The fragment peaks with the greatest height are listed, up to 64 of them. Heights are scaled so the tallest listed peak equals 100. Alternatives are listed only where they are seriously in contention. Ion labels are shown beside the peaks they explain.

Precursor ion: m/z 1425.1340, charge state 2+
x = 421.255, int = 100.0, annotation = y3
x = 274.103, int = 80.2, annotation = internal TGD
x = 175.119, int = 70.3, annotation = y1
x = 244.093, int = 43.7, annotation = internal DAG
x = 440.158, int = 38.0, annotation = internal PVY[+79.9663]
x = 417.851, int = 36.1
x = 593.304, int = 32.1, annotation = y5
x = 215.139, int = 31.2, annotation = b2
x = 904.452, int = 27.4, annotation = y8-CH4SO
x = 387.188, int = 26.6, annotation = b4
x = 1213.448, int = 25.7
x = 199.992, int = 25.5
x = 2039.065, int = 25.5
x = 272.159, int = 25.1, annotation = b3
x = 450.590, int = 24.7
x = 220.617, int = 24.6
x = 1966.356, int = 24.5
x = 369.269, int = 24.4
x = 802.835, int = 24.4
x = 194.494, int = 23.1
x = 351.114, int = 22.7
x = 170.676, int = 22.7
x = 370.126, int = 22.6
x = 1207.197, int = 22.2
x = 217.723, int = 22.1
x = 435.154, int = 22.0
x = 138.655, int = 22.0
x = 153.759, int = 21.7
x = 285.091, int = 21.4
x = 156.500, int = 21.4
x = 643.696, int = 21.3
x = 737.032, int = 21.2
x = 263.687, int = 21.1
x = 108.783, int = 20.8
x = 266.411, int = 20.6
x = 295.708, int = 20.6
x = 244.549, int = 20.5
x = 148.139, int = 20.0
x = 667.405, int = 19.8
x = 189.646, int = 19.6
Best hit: ITGDLDAGAQEEEPVY[+79.9663]IEM[+15.9949]VGDVFR
Probability correct: 0.90
Mods: phosphorylation on Y16 and oxidation on M19; Elemental formula: C120H186N29O47PS; Precursor mass error: +0.7 ppm; Share of listed intensity explained: 41%; Cleavages seen: 6 of 24; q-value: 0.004; Protein match: Neuronal tyrosine-phosphorylated phosphoinositide-3-kinase adapter 1 (Nyap1, Q6PFX7); Position in protein: 197-221; Organism: Mus musculus; Observed mass: 2848.253 Da

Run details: This one is from Mus musculus. Experimental condition: method: TMT labelled, phosphopeptide enrichment, LC-MS/MS; extract: phosphotyrosine enrichment. Digestion enzyme: trypsin. Tandem mass spectra were obtained by HCD.